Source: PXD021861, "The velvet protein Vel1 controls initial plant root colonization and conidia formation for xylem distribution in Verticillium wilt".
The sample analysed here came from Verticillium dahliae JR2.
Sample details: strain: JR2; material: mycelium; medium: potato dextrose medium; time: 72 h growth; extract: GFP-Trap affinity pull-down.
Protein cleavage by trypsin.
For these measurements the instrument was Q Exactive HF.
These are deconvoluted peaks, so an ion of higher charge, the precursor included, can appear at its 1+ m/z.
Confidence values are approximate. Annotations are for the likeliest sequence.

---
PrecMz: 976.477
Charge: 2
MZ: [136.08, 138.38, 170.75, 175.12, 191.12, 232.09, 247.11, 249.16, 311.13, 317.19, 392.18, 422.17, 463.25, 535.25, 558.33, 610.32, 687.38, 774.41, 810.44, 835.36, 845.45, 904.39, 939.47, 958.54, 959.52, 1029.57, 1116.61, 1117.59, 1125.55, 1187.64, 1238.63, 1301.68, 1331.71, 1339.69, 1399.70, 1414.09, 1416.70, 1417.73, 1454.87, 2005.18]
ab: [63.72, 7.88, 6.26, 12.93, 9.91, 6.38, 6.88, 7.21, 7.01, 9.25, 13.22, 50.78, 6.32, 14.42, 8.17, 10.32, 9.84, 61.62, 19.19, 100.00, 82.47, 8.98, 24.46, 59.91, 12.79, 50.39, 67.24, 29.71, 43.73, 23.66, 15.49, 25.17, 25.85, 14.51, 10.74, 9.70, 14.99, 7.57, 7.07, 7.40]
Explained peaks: 463.25 y5, 610.32 y6 +F, 810.44 y8 +SI, 939.47 y9 +E, 1125.55 y10 +W, 1238.63 y11 +L, 1339.69 y12 +T, 191.12 a2, 232.09 SGS internal, 136.08 imm. Y
First choice: AFSGSYTLWESIFSSAAK (prob. 90%)
Chemical formula: C91H130N20O28; Calculated mass: 1950.9363 Da; Explained intensity: 22%; Neutral mass: 1950.939 Da; Order not shown by the fragments: A1-Y6, S11-I12, S14-K18